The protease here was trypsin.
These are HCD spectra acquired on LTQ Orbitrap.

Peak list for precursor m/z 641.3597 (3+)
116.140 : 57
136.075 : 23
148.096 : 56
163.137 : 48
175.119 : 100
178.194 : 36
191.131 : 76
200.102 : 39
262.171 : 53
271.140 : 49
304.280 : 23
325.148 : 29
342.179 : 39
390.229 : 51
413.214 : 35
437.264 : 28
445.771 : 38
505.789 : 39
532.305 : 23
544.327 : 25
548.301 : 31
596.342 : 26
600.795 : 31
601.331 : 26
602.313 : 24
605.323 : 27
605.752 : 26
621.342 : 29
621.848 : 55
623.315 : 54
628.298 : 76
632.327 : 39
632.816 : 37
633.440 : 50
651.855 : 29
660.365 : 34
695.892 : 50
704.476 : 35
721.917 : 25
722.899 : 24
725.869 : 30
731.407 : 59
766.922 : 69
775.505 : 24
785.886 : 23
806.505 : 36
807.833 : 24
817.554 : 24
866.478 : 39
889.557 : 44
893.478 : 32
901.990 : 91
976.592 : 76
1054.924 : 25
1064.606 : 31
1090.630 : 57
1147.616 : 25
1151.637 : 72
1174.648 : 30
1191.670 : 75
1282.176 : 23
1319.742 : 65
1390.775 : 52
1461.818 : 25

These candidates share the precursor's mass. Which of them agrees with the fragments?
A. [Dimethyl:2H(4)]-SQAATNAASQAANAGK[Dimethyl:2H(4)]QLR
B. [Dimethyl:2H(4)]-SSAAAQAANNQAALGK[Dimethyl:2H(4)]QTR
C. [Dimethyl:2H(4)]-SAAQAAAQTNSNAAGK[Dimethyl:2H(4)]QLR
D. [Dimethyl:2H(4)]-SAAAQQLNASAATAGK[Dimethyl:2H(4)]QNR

Answer: C
Matched ions (b and y): 8 for A, 3 for B, 22 for C and 7 for D.

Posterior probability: 90%
Peaks accounted for:
  175.12 y1
  633.44 y5
  704.48 y6
  775.51 y7
  889.56 y8
  976.59 y9
  1090.63 y10
  1191.67 y11
  596.34 y11 2+
  1319.74 y12
  660.37 y12 2+
  1390.78 y13
  695.89 y13 2+
  1461.82 y14
  766.92 y15 2+
  866.48 y17 2+
  901.99 y18 2+
  191.13 b2
  262.17 b3
  390.23 b4
  532.31 b6
  731.41 b8
  1174.65 y11-NH3
  651.86 y12-NH3 2+
  722.90 y14-NH3 2+
  893.48 y18-NH3 2+
  163.14 a2
  200.10 internal AQ
  271.14 internal AAQ
  342.18 internal AAQA